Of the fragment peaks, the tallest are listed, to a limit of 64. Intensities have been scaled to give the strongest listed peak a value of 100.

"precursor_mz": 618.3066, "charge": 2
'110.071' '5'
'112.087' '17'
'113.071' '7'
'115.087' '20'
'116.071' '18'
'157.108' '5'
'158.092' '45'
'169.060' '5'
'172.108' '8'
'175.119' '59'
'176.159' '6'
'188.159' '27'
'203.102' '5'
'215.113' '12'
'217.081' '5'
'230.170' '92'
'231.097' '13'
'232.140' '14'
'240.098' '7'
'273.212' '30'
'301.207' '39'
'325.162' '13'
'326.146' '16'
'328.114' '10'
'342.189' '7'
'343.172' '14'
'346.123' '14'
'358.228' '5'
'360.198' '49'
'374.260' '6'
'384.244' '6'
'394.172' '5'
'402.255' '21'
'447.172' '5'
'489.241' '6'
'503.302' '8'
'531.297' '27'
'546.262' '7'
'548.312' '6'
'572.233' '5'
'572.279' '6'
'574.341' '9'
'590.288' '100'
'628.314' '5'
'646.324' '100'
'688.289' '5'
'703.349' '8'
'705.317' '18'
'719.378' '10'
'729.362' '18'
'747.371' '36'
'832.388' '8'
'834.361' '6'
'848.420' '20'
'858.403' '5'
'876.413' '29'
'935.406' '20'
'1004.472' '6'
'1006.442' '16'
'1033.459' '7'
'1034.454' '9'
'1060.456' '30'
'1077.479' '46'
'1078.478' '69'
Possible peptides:
1. (+229.16)-ATEDTEQGR, very strong
PTMs: a TMT 6/10/11-plex tag on the N-terminus; Elemental formula: C46[13C]4H83N14[15N]O21; Theoretical neutral mass: 1234.5992 Da; Precursor error: -0.5 ppm; Intensity explained: 71%; Bond coverage: 8 of 8; Source protein: Protein AHNAK2 (AHNAK2, Q8IVF2); Location: 605-613; Species: Homo sapiens; Measured neutral mass: 1234.599 Da
Peaks accounted for: 112.087 -> imm R-17 | 157.108 -> y1-18 | 158.092 -> y1-17 | 175.119 -> y1 | 203.102 -> int(TE-28) | 215.113 -> y2-17 | 217.081 -> int(DT) | 230.170 -> whole tag | 231.097 -> int(TE) | 232.140 -> y2 | 273.212 -> a1 | 301.207 -> b1 | 328.114 -> int(TED-18) | 342.189 -> y3-18 | 343.172 -> y3-17 | 346.123 -> int(TED) | 360.198 -> y3 | 374.260 -> a2 | 384.244 -> b2-18 | 402.255 -> b2 | 447.172 -> int(TEDT) | 489.241 -> y4 | 503.302 -> a3 | 531.297 -> b3 | 572.279 -> y5-18 | 590.288 -> y5 | 628.314 -> b4-18 | 646.324 -> b4 | 688.289 -> y6-17 | 705.317 -> y6 | 719.378 -> a5 | 729.362 -> b5-18 | 747.371 -> b5 | 834.361 -> y7 | 848.420 -> a6 | 858.403 -> b6-18 | 876.413 -> b6 | 935.406 -> y8 | 1004.472 -> b7

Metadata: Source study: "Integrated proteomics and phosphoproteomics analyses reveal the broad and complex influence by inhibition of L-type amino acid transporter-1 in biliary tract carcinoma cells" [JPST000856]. Organism of origin: Homo sapiens. Sample details: strain: KKU-100; material: biliary tract cancer cells; extract: whole proteome. Protease: trypsin. Acquired on Q Exactive.